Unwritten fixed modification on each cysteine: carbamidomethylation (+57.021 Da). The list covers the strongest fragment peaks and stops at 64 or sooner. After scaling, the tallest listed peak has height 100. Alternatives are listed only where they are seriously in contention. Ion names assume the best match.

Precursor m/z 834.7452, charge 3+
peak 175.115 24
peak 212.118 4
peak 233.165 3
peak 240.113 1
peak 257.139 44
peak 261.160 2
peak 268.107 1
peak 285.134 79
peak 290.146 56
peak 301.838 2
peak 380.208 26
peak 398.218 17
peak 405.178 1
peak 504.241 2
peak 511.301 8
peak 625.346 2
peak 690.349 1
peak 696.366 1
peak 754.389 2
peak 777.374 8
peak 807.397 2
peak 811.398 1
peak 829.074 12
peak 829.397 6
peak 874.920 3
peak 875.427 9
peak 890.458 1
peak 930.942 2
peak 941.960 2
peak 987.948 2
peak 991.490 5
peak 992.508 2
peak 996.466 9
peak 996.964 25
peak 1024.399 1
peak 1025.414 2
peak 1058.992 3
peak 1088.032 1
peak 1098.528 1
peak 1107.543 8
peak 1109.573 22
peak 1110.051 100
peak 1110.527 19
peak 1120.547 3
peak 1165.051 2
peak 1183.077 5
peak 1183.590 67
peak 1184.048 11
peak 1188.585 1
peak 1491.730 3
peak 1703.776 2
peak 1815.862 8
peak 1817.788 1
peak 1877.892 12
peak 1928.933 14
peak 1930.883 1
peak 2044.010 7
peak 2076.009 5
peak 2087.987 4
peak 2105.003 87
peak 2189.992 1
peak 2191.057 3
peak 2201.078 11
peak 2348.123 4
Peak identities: 233.165 -> internal-FI-CO; 257.139 -> a2; 261.160 -> internal-FI; 285.134 -> b2; 290.146 -> y2; 380.208 -> b3-H2O; 398.218 -> b3; 405.178 -> y3; 504.241 -> y4; 511.301 -> b4; 625.346 -> b5; 690.349 -> y6; 754.389 -> b6; 777.374 -> y7; 829.074 -> precursor-NH3+++; 874.920 -> y15++; 890.458 -> y8; 930.942 -> y16-NH3++; 941.960 -> b16-NH3++; 987.948 -> y17-NH3++; 991.490 -> y9; 996.466 -> y17++; 1098.528 -> b19-NH3++; 1120.547 -> y10; 1183.077 -> y20++; 1491.730 -> y13; 1877.892 -> y16; 2087.987 -> y18-NH3; 2105.003 -> y18; 2201.078 -> y19-NH3; 2348.123 -> y20-NH3
Putative IDs:
1) HFILNEQETNRETISSVVDDR - 99%
Precursor error: -0.3 ppm | Matched intensity: 54% | Backbone bonds with an ion: 15 of 20 | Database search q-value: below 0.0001

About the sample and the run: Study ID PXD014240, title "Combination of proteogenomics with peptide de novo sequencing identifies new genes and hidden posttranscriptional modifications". The sample was sourced from Sordaria macrospora. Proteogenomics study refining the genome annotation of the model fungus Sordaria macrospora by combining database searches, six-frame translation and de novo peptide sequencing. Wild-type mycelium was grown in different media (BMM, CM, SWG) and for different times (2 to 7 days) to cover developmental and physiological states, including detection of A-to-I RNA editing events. The sample: strain: R19027 (wild type); genotype: wild type; genome: PRJNA391581; material: mycelium; time: 7 days; medium: BMM liquid medium; method: trypsin digestion, pH 8. The proteins had been digested by trypsin.